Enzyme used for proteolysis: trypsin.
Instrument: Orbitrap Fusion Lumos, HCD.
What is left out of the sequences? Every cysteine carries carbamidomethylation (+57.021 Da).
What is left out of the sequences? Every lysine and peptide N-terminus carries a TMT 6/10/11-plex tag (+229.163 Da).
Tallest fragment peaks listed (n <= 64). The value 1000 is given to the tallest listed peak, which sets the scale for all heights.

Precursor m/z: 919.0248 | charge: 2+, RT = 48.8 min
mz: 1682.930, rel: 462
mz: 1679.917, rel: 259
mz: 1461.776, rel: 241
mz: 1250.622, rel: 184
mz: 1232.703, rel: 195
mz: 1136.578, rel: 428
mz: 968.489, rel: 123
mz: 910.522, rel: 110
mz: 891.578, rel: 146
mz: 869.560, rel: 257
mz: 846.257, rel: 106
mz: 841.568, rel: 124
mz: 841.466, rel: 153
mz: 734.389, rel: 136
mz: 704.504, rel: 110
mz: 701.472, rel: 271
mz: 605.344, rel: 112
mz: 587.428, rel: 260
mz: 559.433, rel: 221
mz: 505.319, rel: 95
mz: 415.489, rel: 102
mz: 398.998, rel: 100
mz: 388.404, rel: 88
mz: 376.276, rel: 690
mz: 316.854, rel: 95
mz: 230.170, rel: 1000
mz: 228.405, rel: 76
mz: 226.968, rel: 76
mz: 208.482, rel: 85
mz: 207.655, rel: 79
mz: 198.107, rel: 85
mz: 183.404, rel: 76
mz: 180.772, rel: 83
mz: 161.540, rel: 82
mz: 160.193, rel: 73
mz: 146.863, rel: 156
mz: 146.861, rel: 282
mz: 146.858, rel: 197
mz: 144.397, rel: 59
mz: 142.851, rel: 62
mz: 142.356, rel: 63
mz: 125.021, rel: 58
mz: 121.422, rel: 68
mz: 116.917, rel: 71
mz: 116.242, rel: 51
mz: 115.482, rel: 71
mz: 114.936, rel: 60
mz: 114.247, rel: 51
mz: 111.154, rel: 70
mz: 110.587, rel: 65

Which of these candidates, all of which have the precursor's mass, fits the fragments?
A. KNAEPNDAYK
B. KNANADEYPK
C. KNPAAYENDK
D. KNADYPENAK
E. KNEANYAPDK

KNPAAYENDK, option C. Matched b and y ions per candidate: 6 for A, 6 for B, 11 for C, 6 for D and 6 for E.

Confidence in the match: 99%
Peaks accounted for: 230.17 = intact tag, 376.28 = y1, 559.43 = a1, 587.43 = b1, 605.34 = y3, 701.47 = b2, 734.39 = y4, 841.57 = a4, 869.56 = b4, 968.49 = y6, 1136.58 = y8, 1232.70 = b7, 1250.62 = y9, 1461.78 = b9